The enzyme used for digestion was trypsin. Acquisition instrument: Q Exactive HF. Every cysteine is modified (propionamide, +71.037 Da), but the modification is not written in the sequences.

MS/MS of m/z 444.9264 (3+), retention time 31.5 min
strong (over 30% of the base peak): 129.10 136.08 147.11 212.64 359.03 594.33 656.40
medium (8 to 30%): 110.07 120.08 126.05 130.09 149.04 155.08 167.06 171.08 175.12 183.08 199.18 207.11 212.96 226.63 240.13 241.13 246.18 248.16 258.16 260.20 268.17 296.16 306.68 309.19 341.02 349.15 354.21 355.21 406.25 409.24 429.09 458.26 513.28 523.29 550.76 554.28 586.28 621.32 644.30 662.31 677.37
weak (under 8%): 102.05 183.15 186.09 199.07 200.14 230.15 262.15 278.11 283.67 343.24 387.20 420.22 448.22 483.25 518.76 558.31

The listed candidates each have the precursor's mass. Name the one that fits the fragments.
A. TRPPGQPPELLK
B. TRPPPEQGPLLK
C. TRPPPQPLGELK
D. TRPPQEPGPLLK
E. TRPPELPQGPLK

Select C (TRPPPQPLGELK). The counts of b and y ions that match are 5 for A, 5 for B, 7 for C, 5 for D and 5 for E.

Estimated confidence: confident, 99%
Assigned peaks: 102.05 is imm E, 129.10 is y1-H2O, 130.09 is y1-NH3, 147.11 is y1, 226.63 is b4^2, 241.13 is b2-NH3, 258.16 is b2, 260.20 is y2, 355.21 is b3, 656.40 is y6, 677.37 is b6